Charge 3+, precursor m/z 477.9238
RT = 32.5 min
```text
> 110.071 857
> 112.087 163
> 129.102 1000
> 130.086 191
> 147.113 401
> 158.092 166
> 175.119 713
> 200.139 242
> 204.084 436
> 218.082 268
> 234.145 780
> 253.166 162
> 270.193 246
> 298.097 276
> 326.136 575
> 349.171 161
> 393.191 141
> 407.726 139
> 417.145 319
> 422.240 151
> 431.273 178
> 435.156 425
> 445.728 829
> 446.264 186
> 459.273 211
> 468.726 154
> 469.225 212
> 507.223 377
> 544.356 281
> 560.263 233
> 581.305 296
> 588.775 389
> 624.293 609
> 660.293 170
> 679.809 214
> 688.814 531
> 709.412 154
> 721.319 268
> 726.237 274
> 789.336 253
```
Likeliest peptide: RGTESEEVIQKR, probability 90%
Mods: none | Molecular formula: C58H102N20O22 | Theoretical neutral mass: 1430.7478 Da | Precursor error: +1.3 ppm | Bond coverage: 6 of 11 | Observed mass: 1430.750 Da | Stretches of unproven order: R1-T3, E4-E6, Q10-K11
Assignments:
- imm R-NH3, 112.087
- b3²⁺, 158.092
- y1, 175.119
- y3, 431.273
- y4, 544.356
- b6, 660.293
- b7, 789.336

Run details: Protein digestion was performed with trypsin. Tandem mass spectra were obtained on Orbitrap Exploris 480 by means of HCD fragmentation.